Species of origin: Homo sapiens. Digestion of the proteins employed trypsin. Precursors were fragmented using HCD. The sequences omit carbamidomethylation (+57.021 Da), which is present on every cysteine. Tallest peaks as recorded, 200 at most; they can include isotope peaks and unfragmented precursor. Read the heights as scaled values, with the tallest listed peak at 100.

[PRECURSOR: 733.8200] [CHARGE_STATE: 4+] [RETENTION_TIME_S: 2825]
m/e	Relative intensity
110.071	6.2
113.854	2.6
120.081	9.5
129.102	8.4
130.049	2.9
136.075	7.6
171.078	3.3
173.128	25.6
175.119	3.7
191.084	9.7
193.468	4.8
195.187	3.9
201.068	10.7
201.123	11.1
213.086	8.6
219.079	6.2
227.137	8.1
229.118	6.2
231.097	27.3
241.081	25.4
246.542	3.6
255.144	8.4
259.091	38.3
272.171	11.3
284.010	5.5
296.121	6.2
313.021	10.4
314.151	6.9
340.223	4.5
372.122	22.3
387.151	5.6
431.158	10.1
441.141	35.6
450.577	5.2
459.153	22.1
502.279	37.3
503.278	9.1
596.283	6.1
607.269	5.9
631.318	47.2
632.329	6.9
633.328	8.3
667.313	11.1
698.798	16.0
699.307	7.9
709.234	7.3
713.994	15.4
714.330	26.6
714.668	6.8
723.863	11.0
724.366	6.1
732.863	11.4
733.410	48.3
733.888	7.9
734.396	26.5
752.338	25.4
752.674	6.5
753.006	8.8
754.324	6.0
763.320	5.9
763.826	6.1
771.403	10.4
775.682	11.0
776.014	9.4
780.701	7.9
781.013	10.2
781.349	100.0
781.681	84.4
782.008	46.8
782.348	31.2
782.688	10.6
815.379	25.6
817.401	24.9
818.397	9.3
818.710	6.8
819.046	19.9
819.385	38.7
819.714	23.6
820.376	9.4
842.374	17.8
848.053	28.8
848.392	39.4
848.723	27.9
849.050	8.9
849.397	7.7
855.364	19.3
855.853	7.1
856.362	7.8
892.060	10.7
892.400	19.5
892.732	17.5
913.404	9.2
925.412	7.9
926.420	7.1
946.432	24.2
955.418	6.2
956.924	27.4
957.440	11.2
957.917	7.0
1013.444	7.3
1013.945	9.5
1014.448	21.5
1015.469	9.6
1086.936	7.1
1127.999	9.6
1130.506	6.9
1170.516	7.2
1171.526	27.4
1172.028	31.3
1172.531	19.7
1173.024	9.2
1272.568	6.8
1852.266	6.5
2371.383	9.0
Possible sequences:
#1 EEMSLSDLN[+0.9840]SQDRVDHEEWEMVPR (80%)
#2 EEMSLSDLNSQDRVDHEEWEMVPR with an M+1 precursor (15%)
Precursor neutral mass: 2931.251 Da
Labelled peaks under the best match: 175.119 = y1 | 272.171 = y2 | 502.279 = y4 | 631.318 = y5 | 817.401 = y6 | 946.432 = y7 | 913.404 = y14++ | 956.924 = y15++ | 1014.448 = y16++ | 714.330 = y17+++ | 819.385 = y20+++ | 892.060 = y22+++ | 259.091 = b2 | 255.144 = y2-NH3 | 241.081 = b2-H2O | 372.122 = b3-H2O | 459.153 = b4-H2O | 231.097 = a2 | 110.071 = immonium H | 503.278 = y4 isotope | 714.668 = y17+++ isotope | 819.714 = y20+++ isotope | 892.400 = y22+++ isotope | 892.732 = y22+++ 2nd isotope